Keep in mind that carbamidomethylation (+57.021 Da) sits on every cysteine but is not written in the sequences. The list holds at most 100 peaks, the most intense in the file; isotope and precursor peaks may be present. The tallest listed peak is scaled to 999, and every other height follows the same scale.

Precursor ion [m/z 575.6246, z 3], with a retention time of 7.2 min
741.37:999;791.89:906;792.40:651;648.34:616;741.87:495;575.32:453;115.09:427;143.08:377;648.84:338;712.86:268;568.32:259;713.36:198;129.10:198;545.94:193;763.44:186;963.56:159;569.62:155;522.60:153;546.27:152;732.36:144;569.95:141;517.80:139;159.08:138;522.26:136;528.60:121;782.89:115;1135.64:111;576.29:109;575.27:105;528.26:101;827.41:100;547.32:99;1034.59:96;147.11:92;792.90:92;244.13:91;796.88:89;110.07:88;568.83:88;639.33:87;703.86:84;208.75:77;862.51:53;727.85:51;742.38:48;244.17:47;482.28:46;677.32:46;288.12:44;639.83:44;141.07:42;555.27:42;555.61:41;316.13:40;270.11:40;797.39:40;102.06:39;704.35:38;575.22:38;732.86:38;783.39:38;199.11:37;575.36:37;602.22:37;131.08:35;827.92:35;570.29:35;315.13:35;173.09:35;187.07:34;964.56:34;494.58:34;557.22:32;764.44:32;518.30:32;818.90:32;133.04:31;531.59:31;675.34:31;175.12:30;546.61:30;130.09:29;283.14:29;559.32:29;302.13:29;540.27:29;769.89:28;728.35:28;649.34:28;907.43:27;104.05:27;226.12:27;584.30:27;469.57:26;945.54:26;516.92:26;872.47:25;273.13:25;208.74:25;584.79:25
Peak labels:
y1+	147.11
y7+	763.44
y8+	862.51
y9+	963.56
y9++	482.28
y10+	1034.59
y10++	517.80
y11+	1135.64
y11++	568.32
y12++	648.34
y13++	712.86
y14++	741.37
y14+++	494.58
y15++	791.89
y15+++	528.26
y16++	827.41
b2+	143.08
b3+	244.13
y1-H2O+	129.10
y1-NH3+	130.09
y9-H2O+	945.54
y11-H2O++	559.32
y12-H2O++	639.33
y13-H2O++	703.86
y14-H2O++	732.36
y15-H2O++	782.89
y16-NH3++	818.90
b3-H2O+	226.12
b4-H2O+	283.14
a2+	115.09
p-H2O+++	569.62
TG-CO internal	131.08
TG-H2O internal	141.07
TG internal	159.08
AT internal	173.09
GE internal	187.07
TGE-H2O internal	270.11
TGE internal	288.12
immonium E	102.06
immonium C(cam)	133.04
y10++ isotope	518.30
y15+++ isotope	528.60
y11++ isotope	568.83
p-H2O+++ isotope	569.95
p-H2O+++ 2nd isotope	570.29
y12-H2O++ isotope	639.83
y12++ isotope	648.84
y12++ 2nd isotope	649.34
y13-H2O++ isotope	704.35
y13++ isotope	713.36
y14-H2O++ isotope	732.86
y14++ isotope	741.87
y14++ 2nd isotope	742.38
y7+ isotope	764.44
y15-H2O++ isotope	783.39
y15++ isotope	792.40
y15++ 2nd isotope	792.90
y16++ isotope	827.92
y9+ isotope	964.56
Potential peptides:
#1 AATGECTATVGKRSSTK (high, 99%)
Modified residues: only the fixed ones
Precursor error: -0.2 ppm
Bond coverage: 11 of 16
From protein: Kininogen-1 (KNG1, P01042)
Taxon: Homo sapiens
Neutral mass: 1723.852 Da
Order not fixed by the main ion series: G11-T16

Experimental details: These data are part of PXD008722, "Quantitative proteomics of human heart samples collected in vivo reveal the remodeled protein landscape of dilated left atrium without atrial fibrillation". The sample derives from Homo sapiens. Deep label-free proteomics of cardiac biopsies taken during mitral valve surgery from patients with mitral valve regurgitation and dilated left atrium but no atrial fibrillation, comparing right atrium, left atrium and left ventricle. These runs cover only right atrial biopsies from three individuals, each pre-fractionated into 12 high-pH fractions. Digestion enzyme: trypsin. Acquisition: HCD on Q Exactive.